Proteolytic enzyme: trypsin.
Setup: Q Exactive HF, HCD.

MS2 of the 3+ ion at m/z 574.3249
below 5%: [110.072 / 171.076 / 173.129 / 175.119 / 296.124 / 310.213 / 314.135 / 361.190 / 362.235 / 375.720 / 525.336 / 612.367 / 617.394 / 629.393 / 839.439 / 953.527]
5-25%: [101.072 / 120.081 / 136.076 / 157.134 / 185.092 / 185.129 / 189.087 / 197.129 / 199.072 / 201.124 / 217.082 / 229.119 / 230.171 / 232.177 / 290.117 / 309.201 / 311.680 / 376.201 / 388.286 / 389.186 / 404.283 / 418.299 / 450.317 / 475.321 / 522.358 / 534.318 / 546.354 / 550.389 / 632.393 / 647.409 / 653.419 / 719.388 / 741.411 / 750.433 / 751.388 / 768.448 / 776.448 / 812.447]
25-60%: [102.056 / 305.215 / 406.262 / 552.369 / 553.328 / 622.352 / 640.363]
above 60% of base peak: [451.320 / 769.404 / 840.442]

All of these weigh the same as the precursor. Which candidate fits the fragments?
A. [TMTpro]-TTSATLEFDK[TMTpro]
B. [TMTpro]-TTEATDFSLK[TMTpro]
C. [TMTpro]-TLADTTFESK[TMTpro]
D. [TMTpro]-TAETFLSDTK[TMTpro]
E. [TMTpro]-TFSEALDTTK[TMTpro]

E, i.e. [TMTpro]-TFSEALDTTK[TMTpro].

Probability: 99%
Assigned peaks:
E immonium 102.06
F immonium 120.08
internal AL-CO 157.13
internal AL 185.13
internal SE-CO 189.09
internal SE-H2O 199.07
internal LD-CO 201.12
internal SE 217.08
internal LD 229.12
tag ion 305.22
y4-H2O++ 375.72
b1 406.26
y1 451.32
a2 525.34
y2 552.37
b2 553.33
a3 612.37
b3-H2O 622.35
b3 640.36
y3 653.42
a4 741.41
y4-H2O 750.43
b4-H2O 751.39
y4 768.45
b4 769.40
a5 812.45
b5 840.44
b6 953.53